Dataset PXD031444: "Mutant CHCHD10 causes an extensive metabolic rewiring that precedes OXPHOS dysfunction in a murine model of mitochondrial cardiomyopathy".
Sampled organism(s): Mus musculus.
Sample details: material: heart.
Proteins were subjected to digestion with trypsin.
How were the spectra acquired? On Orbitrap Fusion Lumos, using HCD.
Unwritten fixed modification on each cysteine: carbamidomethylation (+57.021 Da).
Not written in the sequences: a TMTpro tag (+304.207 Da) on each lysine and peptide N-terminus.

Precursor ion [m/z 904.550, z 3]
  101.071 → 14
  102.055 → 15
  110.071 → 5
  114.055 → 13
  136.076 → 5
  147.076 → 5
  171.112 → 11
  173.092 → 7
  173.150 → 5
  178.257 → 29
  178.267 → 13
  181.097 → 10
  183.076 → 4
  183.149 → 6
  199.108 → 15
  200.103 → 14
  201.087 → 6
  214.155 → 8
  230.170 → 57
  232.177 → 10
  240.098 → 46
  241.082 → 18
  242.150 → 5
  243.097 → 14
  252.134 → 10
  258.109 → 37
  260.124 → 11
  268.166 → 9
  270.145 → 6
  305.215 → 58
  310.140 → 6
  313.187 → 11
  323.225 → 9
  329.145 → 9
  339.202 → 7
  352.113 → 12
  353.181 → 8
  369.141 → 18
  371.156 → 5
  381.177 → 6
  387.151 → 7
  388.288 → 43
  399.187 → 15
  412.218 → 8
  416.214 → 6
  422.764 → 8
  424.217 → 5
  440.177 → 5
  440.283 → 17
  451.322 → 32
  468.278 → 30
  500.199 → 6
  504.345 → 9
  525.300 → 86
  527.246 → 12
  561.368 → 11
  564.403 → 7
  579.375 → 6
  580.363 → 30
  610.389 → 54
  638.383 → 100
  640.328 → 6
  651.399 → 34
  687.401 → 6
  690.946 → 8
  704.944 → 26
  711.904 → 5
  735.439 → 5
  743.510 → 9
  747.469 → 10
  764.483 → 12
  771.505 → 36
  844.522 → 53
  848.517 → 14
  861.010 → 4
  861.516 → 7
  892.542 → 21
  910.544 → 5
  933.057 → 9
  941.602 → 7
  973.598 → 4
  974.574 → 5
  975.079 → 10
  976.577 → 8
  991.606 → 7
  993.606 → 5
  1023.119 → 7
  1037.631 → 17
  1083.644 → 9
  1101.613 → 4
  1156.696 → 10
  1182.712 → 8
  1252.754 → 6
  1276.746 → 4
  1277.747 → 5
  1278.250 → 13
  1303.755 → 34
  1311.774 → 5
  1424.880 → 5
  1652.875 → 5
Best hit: YGIPIGAKPTNVQLAKE
Confidence: near certain, 99%
Also possible: n/a
PTMs: only the fixed ones
Formula: C106[13C]21H210N24[15N]6O33
Calculated monoisotopic mass: 2710.6203 Da
Cleavages seen: 12 of 16
Protein match: von Willebrand factor A domain-containing protein 8 (Vwa8, Q8CC88)
Position in protein: 1022-1038
Protein's organism: Mus musculus
Neutral mass: 2710.628 Da
Peptide ends: one end was not made by the enzyme
Ion assignments:
101.07,Imm-Q
102.06,Imm-E
136.08,Imm-Y
242.15,IGA internal
268.17,GIP internal
305.22,tag ion
313.19,QLA internal
339.20,PIGA internal
412.22,PTNV internal
440.28,a1
468.28,b1
525.30,b2
561.37,GAK internal
580.36,y2
610.39,a3
638.38,b3
651.40,y3
704.94,b8(2+)
735.44,b4
764.48,y4
771.51,PIGAK internal
848.52,b5
861.01,b11(2+)
861.52,b11(2+) iso1
892.54,y5
910.54,b12(2+)
973.60,y6-H2O
974.57,b13(2+)
975.08,b13(2+) iso1
976.58,b7
991.61,y6
1037.63,y14(2+)
1303.76,y9